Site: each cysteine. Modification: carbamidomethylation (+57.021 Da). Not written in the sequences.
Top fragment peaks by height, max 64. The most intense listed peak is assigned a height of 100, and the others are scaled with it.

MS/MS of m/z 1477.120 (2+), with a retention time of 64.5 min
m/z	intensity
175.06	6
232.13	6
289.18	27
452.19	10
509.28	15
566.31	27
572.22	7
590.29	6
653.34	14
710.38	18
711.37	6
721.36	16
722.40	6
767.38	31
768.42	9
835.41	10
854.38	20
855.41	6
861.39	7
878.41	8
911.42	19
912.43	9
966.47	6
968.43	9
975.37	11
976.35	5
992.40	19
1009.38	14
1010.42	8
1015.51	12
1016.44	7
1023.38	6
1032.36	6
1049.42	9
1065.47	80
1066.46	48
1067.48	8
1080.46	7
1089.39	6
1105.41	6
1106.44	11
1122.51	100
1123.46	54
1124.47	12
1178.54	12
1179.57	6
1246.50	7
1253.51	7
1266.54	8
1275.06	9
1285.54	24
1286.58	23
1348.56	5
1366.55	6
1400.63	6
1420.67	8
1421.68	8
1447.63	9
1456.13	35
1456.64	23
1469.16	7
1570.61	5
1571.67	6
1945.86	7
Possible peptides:
- SGNFGGSR(cit)NMGGPYGGGNYGPGGSGGSGGYGGR | very likely
Modified residues: citrullination on R8 | Molecular formula: C121H173N41O45S | Calculated mass: 2952.2230 Da | Bond coverage: 21 of 32 | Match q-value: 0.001 | Organism: Homo sapiens | Order not fixed by the main ion series: S1-N3, F4-G5, G6-N9, G11-Y14, G17-N18
Ion assignments:
y_1+	175.06
y_2+	232.13
y_3+	289.18
y_4+	452.19
y_5+	509.28
y_6+	566.31
b_7-NH3+	590.29
y_7+	653.34
y_8+	710.38
y_8+ iso1	711.37
y_9+	767.38
y_9+ iso1	768.42
y_10+	854.38
y_10+ iso1	855.41
b_9-NH3+	861.39
b_9+	878.41
y_11+	911.42
y_11+ iso1	912.43
y_12+	968.43
b_10-NH3+	992.40
b_10+	1009.38
b_10+ iso1	1010.42
b_11-NH3+	1049.42
y_13+	1065.47
b_12-NH3+	1106.44
y_14+	1122.51
y_28++	1246.50
y_15+	1285.54
y_15+ iso1	1286.58
y_30++	1348.56
b_14-NH3+	1366.55
y_17+	1456.64
y_19+	1570.61
y_19+ iso1	1571.67

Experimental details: This sample is of Homo sapiens origin. Proteins were proteolysed with trypsin. Which instrument and fragmentation? Orbitrap Fusion Lumos and HCD. Fragments were measured at unit resolution, so match them within 0.5 m/z.